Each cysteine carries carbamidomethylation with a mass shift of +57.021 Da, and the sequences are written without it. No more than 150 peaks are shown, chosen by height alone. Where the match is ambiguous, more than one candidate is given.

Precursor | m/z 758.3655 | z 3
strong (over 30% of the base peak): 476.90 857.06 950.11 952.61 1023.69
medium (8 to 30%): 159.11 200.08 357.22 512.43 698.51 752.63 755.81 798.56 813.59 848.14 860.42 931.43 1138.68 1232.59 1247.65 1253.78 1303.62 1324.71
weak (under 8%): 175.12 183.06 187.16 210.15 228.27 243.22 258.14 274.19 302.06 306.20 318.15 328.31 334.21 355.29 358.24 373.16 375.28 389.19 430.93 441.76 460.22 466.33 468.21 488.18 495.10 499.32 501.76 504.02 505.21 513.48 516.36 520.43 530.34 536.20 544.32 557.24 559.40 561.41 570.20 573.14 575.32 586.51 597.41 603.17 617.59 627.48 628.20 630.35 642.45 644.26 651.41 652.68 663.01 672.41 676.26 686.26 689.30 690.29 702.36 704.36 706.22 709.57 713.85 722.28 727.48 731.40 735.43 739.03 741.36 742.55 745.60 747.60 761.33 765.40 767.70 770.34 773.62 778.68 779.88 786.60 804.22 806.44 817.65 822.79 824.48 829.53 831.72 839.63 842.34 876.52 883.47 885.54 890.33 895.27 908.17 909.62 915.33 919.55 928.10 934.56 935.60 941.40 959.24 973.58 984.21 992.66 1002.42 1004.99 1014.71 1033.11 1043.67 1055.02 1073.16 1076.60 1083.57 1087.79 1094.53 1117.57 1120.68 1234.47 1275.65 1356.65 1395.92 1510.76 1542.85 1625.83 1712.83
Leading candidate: QVFWSDDAADDAPGGVERPLK [confident]
Modified residues: none | Chemical formula: C100H149N27O34 | Precursor mass error: -0.6 ppm | Matched intensity: 63% | Bond coverage: 14 of 20 | Observed mass: 2272.075 Da | Stretches of unproven order: P13-G14, G15-V16, E17-K21
Fragment matches:
* 159.11 = imm W
* 200.08 = a2
* 228.27 = b2
* 357.22 = y3 or b3-18
* 375.28 = b3
* 476.90 = y9^2
* 512.43 = y10^2
* 544.32 = b4-17
* 627.48 = y12^2
* 642.45 = y5
* 663.01 = y13^2
* 698.51 = y14^2
* 752.63 = parent-18^3
* 755.81 = y15^2
* 798.56 = y7
* 813.59 = y16^2
* 848.14 = y17-18^2
* 857.06 = y17^2
* 860.42 = b7-18
* 931.43 = b8-18
* 934.56 = y9-18
* 935.60 = y9-17
* 950.11 = y18^2
* 952.61 = y9
* 1023.69 = y10 or y19^2
* 1073.16 = y20^2
* 1138.68 = y11
* 1232.59 = b11-18
* 1253.78 = y12
* 1303.62 = b12-18
* 1324.71 = y13
* 1395.92 = y14
* 1510.76 = y15
* 1625.83 = y16
* 1712.83 = y17

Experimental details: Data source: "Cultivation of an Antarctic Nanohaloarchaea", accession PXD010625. Conditions of this sample: run type: fraction series; organism: Candidatus Nanohaloarchaeum antarcticus with Halorubrum lacusprofundi (enrichment co-culture); material: cells (whole cell protein extract); extract: SDS-PAGE gel slice, in-gel trypsin digest; fraction: gel slice 52-95 kDa. The protease used was trypsin. Acquired on Orbitrap Fusion Lumos. MS2 resolution: low (0.5 m/z tolerance).